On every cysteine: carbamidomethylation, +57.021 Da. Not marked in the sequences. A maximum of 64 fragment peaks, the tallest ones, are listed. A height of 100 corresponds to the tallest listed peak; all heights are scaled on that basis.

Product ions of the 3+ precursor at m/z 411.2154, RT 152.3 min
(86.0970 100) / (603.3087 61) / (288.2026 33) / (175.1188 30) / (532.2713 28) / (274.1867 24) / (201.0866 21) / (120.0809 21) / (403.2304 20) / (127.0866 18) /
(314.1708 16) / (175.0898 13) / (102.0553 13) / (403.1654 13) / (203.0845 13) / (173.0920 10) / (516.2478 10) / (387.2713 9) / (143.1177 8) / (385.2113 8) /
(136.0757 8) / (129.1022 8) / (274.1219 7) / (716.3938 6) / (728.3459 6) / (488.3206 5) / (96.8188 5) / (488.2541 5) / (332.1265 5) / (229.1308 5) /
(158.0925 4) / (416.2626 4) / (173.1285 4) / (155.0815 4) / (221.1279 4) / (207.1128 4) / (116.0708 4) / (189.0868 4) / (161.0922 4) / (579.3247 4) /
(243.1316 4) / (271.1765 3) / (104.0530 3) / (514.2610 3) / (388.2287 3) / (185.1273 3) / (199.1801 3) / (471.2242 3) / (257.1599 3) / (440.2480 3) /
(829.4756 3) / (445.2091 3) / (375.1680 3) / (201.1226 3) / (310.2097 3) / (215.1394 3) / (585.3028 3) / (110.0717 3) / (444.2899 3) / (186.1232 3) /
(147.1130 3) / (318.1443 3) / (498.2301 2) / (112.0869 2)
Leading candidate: AMAELIAEEVR
Confidence in the match: 0.99
Modifications: none | Molecular formula: C52H90N14O18S | Bonds covered: 9 of 10 | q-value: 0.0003 | Order taken from the database: A1-M2
Ion assignments:
Imm-L/I 86.0970
Imm-E 102.0553
Imm-M 104.0530
Imm-R-NH3 112.0869
y1-NH3 158.0925
int. AE-CO 173.0920
a2 175.0898
y1 175.1188
int. IA 185.1273
int. AE 201.0866
b2 203.0845
int. EL-CO 215.1394
int. EL 243.1316
y2-NH3 257.1599
b3 274.1219
y2 274.1867
int. AEL 314.1708
int. MAE 332.1265
a4 375.1680
b4 403.1654
y3 403.2304
int. MAEL 445.2091
a5 488.2541
y4-H2O 514.2610
b5 516.2478
y4 532.2713
y5-H2O 585.3028
y5 603.3087
y6 716.3938
y7 829.4756

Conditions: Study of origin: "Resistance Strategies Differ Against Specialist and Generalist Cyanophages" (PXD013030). Experimental condition: organism: Synechococcus; treatment: cyanophage infection. The protein sample was treated with trypsin for digestion. Acquired on Q Exactive with HCD.